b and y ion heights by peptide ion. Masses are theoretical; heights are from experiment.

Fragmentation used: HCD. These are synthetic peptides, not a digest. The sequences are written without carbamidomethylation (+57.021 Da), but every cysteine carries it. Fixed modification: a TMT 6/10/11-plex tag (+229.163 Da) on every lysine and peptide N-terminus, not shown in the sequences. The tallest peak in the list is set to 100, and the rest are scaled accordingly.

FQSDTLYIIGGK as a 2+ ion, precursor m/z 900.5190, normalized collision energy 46
376.2757 38 y1
377.2386 50 b1
433.2972 18 y2
490.3187 48 y3
505.2972 33 b2
592.3292 13 b3
603.4027 26 y4
707.3562 100 b4
716.4868 11 y5
808.4039 61 b5
879.5501 6 y6
921.4879 38 b6
1084.5513 25 b7
1197.6353 4 b8

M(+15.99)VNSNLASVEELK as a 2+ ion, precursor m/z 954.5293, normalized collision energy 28
376.2757 100 y1
377.2056 40 b1
476.2740 22 b2
489.3598 69 y2
590.3170 22 b3
618.4024 43 y3
747.4450 41 y4
791.3919 18 b5
846.5134 19 y5
904.4760 29 b6
933.5454 47 y6
975.5131 27 b7
1004.5825 49 y7
1062.5452 11 b8
1117.6666 20 y8
1231.7096 16 y9
1290.6561 19 b10
1318.7416 15 y10
1419.6987 12 b11
1432.7845 18 y11
1531.8529 19 y12

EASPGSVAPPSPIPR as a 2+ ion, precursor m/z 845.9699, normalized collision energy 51
175.1190 31 y1
272.1717 33 y2
359.2128 100 b1
430.2499 47 b2
482.3085 11 y4
517.2819 55 b3
569.3406 2 y5
614.3347 1 b4
666.3933 4 y6
671.3562 21 b5
758.3882 37 b6
763.4461 9 y7
834.4832 2 y8
857.4566 9 b7
928.4937 5 b8
933.5516 1 y9
1174.6578 1 y12

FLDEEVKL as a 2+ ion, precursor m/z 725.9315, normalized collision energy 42
377.2386 92 b1
489.3598 52 y2
490.3227 23 b2
588.4282 36 y3
605.3496 100 b3
660.3842 11 b7 2+
717.4708 20 y4
734.3922 41 b4
846.5134 37 y5
863.4348 89 b5
961.5403 28 y6
962.5032 34 b6
1074.6244 10 y7

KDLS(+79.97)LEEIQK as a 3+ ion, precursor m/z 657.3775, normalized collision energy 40
252.6708 2 y2 2+
294.2177 5 b1 2+
351.7312 100 b2 2+
376.2757 64 y1
408.2732 11 b3 2+
504.3343 38 y2
587.4281 5 b1
617.4184 18 y3
702.4550 10 b2
746.4610 14 y4
875.5035 9 y5
988.5876 4 y6

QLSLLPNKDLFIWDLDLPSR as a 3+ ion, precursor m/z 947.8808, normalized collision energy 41
120.0811 2 F immonium
175.1190 16 y1
262.1510 2 y2
358.2288 43 b1
359.2037 19 y3
471.3128 18 b2
472.2878 100 y4
558.3448 37 b3
587.3148 6 y5
671.4290 29 b4
676.9370 4 b8 2+
700.3988 25 y6
734.4504 25 b9 2+
784.5130 22 b5
790.9924 7 b10 2+
815.4258 4 y7
864.5267 8 b11 2+
921.0687 2 b12 2+
924.0168 1 y13 2+
995.6087 2 b7
1001.5051 6 y8
1029.5647 4 y15 2+
1071.6218 2 b14 2+
1086.1067 2 y16 2+
1114.5891 3 y9
1186.1648 1 y18 2+
1261.6576 3 y10
1374.7416 5 y11
1489.7686 2 y12

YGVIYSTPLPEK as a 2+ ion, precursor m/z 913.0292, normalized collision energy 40
376.2757 46 y1
393.2336 25 b1
450.2550 63 b2
505.3183 7 y2
549.3234 84 b3
602.3711 100 y3
662.4075 47 b4
715.4551 6 y4
812.5079 22 y5
825.4708 19 b5
912.5028 14 b6
1000.5876 3 y7
1013.5505 6 b7
1163.6510 2 y8
1223.6874 1 b9

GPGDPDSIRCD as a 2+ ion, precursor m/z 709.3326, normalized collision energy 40
287.1917 18 b1
294.0754 13 y2
441.2659 4 b3
450.1765 4 y3
556.2928 100 b4
562.7985 6 b9 2+
563.2606 3 y4
650.2927 51 y5
765.3196 2 y6
768.3726 18 b6
855.4046 10 b7
862.3723 84 y7
968.4886 3 b8
1131.4735 2 y10